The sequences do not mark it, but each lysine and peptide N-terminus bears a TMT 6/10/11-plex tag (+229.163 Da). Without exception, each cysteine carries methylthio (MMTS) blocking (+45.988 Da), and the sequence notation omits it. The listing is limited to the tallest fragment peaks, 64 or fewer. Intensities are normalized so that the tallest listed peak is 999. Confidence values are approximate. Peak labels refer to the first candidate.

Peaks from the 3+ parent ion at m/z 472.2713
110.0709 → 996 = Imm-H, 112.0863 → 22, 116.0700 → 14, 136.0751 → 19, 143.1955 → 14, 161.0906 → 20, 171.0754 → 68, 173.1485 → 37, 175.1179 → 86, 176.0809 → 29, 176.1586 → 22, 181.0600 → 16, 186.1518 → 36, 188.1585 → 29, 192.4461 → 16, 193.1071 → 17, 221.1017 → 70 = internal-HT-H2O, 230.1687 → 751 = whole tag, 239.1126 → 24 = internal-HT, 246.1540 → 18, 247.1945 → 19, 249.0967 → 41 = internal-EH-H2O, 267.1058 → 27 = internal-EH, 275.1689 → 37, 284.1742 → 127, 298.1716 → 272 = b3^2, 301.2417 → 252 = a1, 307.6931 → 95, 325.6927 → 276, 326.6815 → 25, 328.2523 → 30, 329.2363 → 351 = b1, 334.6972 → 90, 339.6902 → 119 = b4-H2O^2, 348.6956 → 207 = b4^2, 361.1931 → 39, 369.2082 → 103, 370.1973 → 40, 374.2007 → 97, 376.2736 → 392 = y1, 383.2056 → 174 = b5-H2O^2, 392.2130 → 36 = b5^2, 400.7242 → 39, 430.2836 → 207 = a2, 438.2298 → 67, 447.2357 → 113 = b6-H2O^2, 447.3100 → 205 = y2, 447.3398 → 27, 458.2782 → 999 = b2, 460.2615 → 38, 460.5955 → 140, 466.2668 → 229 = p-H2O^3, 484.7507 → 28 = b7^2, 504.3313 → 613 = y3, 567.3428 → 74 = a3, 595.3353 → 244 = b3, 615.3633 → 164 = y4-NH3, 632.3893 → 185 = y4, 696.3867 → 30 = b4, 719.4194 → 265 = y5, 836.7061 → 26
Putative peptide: VEHTSQGAK, confident
Mods: only the fixed ones
Molecular formula: C55[13C]8H105N15[15N]2O19
Calculated monoisotopic mass: 1413.7982 Da
Precursor mass error: -4.3 ppm
Explained intensity: 80%
Backbone bonds with an ion: 8 of 8
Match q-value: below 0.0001
Residues whose order the peaks leave open: none

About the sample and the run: Organisms in this study: Mus musculus and Rattus norvegicus. Digestion was done with trypsin. MS/MS acquired on Q Exactive HF.